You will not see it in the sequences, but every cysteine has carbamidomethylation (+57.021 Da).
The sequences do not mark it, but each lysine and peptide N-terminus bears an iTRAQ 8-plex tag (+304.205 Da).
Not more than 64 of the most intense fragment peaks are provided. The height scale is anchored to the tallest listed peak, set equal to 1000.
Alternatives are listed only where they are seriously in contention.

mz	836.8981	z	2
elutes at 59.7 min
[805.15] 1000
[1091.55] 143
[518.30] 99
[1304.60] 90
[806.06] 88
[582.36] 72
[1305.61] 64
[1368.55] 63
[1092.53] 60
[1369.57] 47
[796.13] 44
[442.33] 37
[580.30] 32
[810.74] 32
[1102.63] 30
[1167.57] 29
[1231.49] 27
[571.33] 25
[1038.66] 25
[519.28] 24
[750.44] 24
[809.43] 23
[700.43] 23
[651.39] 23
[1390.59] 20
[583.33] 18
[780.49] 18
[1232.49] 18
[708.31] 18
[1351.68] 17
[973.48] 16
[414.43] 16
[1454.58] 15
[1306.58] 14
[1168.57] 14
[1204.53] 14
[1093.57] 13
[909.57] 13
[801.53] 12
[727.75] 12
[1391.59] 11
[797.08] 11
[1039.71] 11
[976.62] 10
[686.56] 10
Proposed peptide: HEEEFDLFM(+15.99)R
Confidence in the match: 90%
Formula: C67[13C]7H109N18[15N]O23S
Mass error: -3.2 ppm
Share of listed intensity explained: 19%
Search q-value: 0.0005
Observed mass: 1671.782 Da
Residues the ladder does not order: E4-D6, L7-F8, M9-R10
Labelled peaks: {"442.33": "b1+", "571.33": "b2+", "582.36": "y4+", "583.33": "y4+ M+1", "700.43": "b3+", "1091.55": "b6+", "1092.53": "b6+ M+1", "1102.63": "y8+", "1231.49": "y9+", "1232.49": "y9+ M+1", "1351.68": "b8+"}

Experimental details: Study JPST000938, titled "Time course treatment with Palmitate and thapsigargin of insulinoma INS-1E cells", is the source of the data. Sampled organism(s): Rattus rattus. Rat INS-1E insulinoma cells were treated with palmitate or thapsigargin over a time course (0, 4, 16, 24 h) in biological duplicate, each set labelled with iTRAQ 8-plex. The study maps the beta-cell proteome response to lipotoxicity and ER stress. Experimental condition: material: INS-1E insulinoma cells; strain: INS-1E. Protein cleavage by trypsin. Instrument: LTQ Orbitrap Velos; fragmentation: CID. MS2 resolution: low (0.5 m/z tolerance).